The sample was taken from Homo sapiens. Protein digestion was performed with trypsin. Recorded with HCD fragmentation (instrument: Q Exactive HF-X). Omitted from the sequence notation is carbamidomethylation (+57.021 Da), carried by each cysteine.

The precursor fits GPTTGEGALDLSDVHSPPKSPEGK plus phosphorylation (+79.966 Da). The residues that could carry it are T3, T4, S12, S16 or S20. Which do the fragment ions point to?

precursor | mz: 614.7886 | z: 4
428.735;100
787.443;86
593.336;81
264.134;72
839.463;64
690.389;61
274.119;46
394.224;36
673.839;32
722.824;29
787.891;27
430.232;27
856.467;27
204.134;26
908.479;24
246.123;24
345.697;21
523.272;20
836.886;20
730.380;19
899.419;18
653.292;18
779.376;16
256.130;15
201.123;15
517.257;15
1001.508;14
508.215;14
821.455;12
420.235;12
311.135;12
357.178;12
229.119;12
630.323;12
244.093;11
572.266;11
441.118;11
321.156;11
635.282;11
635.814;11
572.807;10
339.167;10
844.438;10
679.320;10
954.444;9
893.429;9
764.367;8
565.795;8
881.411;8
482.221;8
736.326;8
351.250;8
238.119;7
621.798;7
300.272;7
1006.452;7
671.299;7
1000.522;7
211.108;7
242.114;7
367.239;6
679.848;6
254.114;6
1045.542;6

Modification at S16 explains y10²⁺ at 572.266, y11²⁺ at 621.798 and y12²⁺ at 679.320; modification at S12 does not. Agreement with y8²⁺ at 420.235, y5 at 517.257 and y8 at 839.463 is found for S16 but not for S20. Localization to S16 is in line with y13²⁺ at 722.824, y15²⁺ at 836.886 and b10 at 899.419; localization to T4 is not. The site is S16: GPTTGEGALDLSDVHS[Phospho]PPKSPEGK.

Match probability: 0.99
Marked peaks:
ion	m/z
y2	204.13
y4	430.23
y5	517.26
y8	839.46
y8²⁺	420.24
y9	1006.45
y10²⁺	572.27
y11²⁺	621.80
y12²⁺	679.32
y13²⁺	722.82
y13³⁺	482.22
y14²⁺	779.38
y15²⁺	836.89
y16²⁺	893.43
b3	256.13
b4	357.18
b8	671.30
b10	899.42
y8-H2O	821.46
y9-H3PO4	908.48
y10-H3PO4	1045.54
y10-H3PO4²⁺	523.27
y11-H3PO4²⁺	572.81
y12-H3PO4²⁺	630.32
y13-H3PO4²⁺	673.84
y14-H3PO4²⁺	730.38
y15-H3PO4²⁺	787.89
y16-H3PO4²⁺	844.44
y20-H3PO4²⁺	1001.51
b3-H2O	238.12
b4-H2O	339.17
b8-H2O	653.29
b10-H2O	881.41
int LS	201.12
int LD	229.12
int GEG	244.09